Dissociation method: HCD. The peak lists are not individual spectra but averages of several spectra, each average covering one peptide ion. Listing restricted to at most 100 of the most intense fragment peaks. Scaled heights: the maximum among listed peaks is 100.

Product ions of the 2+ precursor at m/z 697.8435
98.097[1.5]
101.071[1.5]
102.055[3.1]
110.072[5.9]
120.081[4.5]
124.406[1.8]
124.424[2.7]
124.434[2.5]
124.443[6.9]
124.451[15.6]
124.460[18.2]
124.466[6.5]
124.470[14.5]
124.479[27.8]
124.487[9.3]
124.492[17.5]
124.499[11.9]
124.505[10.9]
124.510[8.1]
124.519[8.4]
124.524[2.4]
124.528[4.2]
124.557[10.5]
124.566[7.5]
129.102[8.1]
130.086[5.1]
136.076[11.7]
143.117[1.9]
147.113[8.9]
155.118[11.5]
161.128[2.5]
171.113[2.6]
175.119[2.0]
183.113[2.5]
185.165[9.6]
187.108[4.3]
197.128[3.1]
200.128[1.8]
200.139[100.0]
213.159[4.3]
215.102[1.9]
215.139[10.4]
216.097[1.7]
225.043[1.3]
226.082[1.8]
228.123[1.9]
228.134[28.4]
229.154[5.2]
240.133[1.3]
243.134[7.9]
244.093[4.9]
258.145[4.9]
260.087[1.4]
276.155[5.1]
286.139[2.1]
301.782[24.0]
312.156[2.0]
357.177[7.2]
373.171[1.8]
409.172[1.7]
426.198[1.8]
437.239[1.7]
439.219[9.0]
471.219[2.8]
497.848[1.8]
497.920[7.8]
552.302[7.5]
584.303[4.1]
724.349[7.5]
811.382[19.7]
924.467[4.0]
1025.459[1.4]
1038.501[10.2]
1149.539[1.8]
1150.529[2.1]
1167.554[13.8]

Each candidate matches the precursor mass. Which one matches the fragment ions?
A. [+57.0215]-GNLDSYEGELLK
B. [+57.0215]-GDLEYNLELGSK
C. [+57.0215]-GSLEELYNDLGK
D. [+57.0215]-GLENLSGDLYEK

Answer: D

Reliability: 99%
Annotation:
* 102.06 = imm. E
* 129.10 = y1-18
* 130.09 = y1-17
* 136.08 = imm. Y
* 147.11 = y1
* 200.14 = a2
* 215.14 = LE-28 internal
* 216.10 = EN-28 internal
* 226.08 = EN-18 internal
* 228.13 = b2
* 243.13 = LE internal
* 244.09 = EN internal
* 258.15 = y2-18
* 260.09 = SGD internal
* 276.16 = y2
* 286.14 = GDL internal
* 357.18 = b3
* 373.17 = LSGD internal
* 439.22 = y3
* 471.22 = b4
* 552.30 = y4
* 584.30 = b5
* 724.35 = y6
* 811.38 = y7
* 924.47 = y8
* 1038.50 = y9
* 1149.54 = y10-18
* 1150.53 = y10-17
* 1167.55 = y10